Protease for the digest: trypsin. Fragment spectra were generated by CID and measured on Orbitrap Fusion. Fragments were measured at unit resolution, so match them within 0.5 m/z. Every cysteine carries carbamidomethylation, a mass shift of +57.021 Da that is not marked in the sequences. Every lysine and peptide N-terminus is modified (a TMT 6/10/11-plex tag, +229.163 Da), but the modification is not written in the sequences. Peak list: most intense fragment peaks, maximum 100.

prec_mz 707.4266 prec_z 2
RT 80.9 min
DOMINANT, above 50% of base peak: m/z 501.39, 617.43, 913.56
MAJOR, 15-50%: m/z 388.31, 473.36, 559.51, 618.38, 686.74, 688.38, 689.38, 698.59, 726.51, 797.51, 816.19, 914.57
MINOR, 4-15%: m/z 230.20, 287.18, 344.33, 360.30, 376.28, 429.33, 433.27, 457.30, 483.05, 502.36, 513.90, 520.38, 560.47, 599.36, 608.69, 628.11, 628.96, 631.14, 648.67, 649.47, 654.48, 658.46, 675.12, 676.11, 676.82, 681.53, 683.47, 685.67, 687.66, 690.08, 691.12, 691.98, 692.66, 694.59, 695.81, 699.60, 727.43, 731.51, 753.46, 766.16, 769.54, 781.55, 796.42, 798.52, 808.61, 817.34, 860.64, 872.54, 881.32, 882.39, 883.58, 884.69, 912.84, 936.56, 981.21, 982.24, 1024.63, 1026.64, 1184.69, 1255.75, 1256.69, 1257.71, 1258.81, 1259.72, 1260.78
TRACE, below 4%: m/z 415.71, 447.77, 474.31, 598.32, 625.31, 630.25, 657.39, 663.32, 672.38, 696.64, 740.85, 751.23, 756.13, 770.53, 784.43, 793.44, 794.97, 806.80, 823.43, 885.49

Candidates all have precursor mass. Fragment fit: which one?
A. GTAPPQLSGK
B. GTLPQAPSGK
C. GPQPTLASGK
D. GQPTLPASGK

B

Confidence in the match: very strong, 99%
Peak identities: b1 (287.18), a2 (360.30), y1 (376.28), b2 (388.31), y2 (433.27), a3 (473.36), b3 (501.39), y8^2+ (513.90), y3 (520.38), b4 (598.32), y4-H2O (599.36), y4 (617.43), y4 iso1 (618.38), y5 (688.38), precursor-H2O^2+ (698.59), b5 (726.51), b5 iso1 (727.43), a6 (769.54), b6 (797.51), y7 (913.56), y7 iso1 (914.57), y8 (1026.64)